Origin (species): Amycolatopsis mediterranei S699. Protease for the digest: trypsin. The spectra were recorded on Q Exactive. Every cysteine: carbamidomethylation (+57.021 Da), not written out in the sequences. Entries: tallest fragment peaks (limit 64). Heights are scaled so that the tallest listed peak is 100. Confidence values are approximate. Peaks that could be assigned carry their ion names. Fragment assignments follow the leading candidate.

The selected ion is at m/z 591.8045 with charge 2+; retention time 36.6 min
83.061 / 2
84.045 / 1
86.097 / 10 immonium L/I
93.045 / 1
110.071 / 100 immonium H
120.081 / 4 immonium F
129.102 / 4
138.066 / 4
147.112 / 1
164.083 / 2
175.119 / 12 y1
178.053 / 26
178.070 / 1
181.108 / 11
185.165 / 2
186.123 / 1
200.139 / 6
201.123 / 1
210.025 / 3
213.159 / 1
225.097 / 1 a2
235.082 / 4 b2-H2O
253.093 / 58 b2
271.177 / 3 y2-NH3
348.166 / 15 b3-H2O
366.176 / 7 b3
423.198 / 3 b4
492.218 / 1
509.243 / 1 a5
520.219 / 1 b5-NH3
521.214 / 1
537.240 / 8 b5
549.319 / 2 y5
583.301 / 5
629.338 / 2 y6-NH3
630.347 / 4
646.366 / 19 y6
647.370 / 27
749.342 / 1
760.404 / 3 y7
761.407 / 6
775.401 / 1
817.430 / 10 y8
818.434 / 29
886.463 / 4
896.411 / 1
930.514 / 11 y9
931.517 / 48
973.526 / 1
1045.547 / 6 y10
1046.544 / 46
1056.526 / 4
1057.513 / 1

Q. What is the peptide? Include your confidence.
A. HDLGNPGGFLR (almost certain)

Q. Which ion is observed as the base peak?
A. The ion at m/z 110.071 is immonium H, corresponding to the immonium ion of histidine.

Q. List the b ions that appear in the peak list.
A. b2, b3, b4 and b5.

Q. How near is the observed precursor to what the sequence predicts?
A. Expected m/z 591.8044; deviation +0.2 ppm.

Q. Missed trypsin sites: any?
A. No site was missed.